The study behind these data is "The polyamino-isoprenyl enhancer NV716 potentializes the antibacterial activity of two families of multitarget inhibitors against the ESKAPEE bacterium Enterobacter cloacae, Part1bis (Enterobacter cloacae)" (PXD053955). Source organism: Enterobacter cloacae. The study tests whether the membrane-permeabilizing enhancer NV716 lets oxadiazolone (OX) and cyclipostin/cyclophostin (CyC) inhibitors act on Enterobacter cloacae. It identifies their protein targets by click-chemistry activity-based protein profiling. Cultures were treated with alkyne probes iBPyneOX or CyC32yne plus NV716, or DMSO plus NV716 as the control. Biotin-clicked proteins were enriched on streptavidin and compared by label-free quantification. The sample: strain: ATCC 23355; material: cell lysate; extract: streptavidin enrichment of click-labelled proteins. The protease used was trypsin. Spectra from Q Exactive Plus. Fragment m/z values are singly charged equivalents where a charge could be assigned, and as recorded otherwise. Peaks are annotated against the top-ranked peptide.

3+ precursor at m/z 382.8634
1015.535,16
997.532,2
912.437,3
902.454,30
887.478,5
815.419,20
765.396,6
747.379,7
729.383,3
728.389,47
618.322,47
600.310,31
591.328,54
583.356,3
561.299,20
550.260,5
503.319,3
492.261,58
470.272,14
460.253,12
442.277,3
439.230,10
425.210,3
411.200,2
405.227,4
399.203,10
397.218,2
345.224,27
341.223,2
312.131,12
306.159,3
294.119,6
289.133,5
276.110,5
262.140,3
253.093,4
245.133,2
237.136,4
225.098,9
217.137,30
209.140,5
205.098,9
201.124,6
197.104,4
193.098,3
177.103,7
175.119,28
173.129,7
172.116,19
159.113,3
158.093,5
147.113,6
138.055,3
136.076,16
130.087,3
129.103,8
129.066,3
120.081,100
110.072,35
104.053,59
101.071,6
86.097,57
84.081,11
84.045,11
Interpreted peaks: y1 +R at 175.119, y2 +M at 306.159, y3 +V at 405.227, y4 +S at 492.261, y5 +V at 591.328, y6 +H at 728.389, y7 +S at 815.419, y8 +S at 902.454, y9 +L at 1015.535, b2 +ML at 245.133, y1-NH3 at 158.093, y2-NH3 at 289.133, y9-H2O at 997.532, a2 at 217.137, int LS-CO at 173.129, int SH-CO at 197.104, int LS at 201.124, int HV-CO at 209.140, int SH at 225.098, int HV at 237.136, int SSH-H2O at 294.119, int SSH at 312.131, int SSHV at 411.200, Imm-L/I at 86.097, Imm-M at 104.053, Imm-H at 110.072
Likeliest peptide: MLSSHVSVMR, confident, 99%
Modifications: none; Calculated mass: 1145.5685 Da; Mass error: -0.1 ppm; Bond coverage: 9 of 9; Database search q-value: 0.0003; From protein: Autoinducer 2 import ATP-binding protein LsrA (lsrA, A0AB37VG97); Protein's organism: Enterobacter cloacae; Precursor neutral mass: 1145.568 Da; Order not fixed by the main ion series: none